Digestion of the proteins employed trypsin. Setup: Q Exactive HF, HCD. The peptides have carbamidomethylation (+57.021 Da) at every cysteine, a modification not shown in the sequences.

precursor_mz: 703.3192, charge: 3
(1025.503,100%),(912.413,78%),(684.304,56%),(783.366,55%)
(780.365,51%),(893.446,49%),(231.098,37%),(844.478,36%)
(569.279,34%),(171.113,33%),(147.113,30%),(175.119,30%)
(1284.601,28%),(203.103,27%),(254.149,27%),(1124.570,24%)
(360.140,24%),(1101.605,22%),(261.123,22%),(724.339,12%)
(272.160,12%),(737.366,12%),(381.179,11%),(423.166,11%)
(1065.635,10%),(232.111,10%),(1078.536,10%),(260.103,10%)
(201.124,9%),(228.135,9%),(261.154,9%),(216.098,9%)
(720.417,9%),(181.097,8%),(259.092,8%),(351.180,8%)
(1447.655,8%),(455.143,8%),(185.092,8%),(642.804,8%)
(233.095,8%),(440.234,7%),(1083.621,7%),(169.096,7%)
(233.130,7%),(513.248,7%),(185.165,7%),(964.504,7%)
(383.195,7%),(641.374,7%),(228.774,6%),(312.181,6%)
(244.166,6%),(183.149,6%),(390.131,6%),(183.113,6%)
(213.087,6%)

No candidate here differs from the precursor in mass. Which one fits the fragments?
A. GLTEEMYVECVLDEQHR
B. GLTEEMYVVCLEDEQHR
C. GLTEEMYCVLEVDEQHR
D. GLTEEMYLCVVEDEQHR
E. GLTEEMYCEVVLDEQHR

It's C: GLTEEMYCVLEVDEQHR.

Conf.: very strong
Peak assignments:
  171.11 b2
  175.12 y1
  203.10 int TE-28
  213.09 int TE-18
  231.10 int TE
  244.17 a3
  254.15 b3-18
  259.09 int EE
  272.16 b3
  312.18 y2
  360.14 int TEE
  383.20 b4-18
  390.13 int EEM
  423.17 int YCV
  440.23 y3
  455.14 int MYC
  513.25 y8^2
  569.28 y4
  642.80 y10^2
  684.30 y5
  724.34 y11^2
  783.37 y6
  912.41 y7
  1025.50 y8
  1124.57 y9
  1284.60 y10
  1447.66 y11